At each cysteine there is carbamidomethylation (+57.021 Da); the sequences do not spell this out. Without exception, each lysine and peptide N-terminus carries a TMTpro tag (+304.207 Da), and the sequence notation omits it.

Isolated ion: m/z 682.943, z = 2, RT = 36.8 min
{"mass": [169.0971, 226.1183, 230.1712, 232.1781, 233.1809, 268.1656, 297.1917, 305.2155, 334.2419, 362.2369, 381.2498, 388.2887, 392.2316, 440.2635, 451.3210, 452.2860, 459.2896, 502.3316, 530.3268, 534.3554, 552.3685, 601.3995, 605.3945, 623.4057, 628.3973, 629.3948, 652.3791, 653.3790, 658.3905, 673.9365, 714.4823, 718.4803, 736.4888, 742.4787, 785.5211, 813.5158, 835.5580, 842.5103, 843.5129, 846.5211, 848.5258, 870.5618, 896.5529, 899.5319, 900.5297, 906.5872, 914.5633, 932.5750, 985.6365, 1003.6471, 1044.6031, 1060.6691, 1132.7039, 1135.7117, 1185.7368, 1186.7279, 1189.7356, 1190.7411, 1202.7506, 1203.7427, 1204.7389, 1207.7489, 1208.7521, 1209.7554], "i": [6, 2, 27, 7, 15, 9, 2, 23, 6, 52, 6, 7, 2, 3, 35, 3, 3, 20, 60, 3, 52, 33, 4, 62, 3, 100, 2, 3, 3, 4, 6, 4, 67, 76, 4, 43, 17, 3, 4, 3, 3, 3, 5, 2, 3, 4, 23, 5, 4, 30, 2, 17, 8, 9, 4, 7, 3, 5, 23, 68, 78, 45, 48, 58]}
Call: GPAVLATK
Match probability: 99%
Chemical formula: C50[13C]14H111N11[15N]4O16; Explained intensity: 61%; Cleavages seen: 7 of 7; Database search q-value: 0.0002; Protein's organism: Homo sapiens
Assigned peaks: PA internal at 169.0971; PAV internal at 268.1656; cleaved tag at 305.2155; a1 at 334.2419; b1 at 362.2369; PAVL internal at 381.2498; y1 at 451.3210; PAVLA internal at 452.2860; b2 at 459.2896; y7++ at 502.3316; b3 at 530.3268; y2-H2O at 534.3554; y2 at 552.3685; a4 at 601.3995; y3-H2O at 605.3945; y3 at 623.4057; b4 at 629.3948; precursor-H2O++ at 673.9365; a5 at 714.4823; y4-H2O at 718.4803; y4 at 736.4888; b5 at 742.4787; a6 at 785.5211; b6 at 813.5158; y5 at 835.5580; b7-H2O at 896.5529; y6 at 906.5872; b7 at 914.5633; y7-H2O at 985.6365; y7 at 1003.6471

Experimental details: Derived from Homo sapiens. Sample conditions: material: cells. The protease here was trypsin. The fragmentation method was HCD.